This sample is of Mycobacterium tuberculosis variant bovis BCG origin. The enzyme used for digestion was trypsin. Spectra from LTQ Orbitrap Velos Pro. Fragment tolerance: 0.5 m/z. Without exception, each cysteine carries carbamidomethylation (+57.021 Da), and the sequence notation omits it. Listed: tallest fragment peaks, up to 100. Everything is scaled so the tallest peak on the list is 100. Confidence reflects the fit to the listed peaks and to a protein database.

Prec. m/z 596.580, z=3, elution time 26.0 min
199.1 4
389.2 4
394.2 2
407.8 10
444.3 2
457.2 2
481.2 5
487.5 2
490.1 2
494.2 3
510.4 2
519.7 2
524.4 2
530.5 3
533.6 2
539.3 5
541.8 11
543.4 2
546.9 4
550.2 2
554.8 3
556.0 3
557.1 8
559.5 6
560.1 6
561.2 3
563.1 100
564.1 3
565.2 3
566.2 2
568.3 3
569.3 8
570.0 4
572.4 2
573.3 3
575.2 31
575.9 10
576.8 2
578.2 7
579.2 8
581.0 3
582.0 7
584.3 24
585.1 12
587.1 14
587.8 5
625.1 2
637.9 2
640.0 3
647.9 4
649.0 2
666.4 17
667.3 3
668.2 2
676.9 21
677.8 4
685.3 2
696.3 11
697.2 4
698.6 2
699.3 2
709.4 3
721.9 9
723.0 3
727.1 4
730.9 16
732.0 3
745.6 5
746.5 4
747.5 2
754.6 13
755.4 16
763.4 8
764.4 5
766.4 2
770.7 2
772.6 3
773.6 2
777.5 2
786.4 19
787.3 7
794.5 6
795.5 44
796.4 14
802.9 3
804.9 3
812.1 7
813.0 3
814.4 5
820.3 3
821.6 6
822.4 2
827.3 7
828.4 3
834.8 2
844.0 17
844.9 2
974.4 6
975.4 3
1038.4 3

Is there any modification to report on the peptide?
Yes, specifically oxidation on M12.

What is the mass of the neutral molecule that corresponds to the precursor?
First m/z − 1.00728, then × 3: 1786.718 Da.

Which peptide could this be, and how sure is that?
TPEEGYHFMADM(ox)TDK (prob. 98%)

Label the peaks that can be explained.
y6: 696.3
y7: 827.3
y8: 974.4
y11²⁺: 666.4
y12²⁺: 730.9
y13²⁺: 795.5
y14²⁺: 844.0
y14³⁺: 563.1
b2: 199.1
b4: 457.2
b7: 814.4
b7²⁺: 407.8
y12-H2O²⁺: 721.9
y6 M+1: 697.2
y7 M+1: 828.4
y8 M+1: 975.4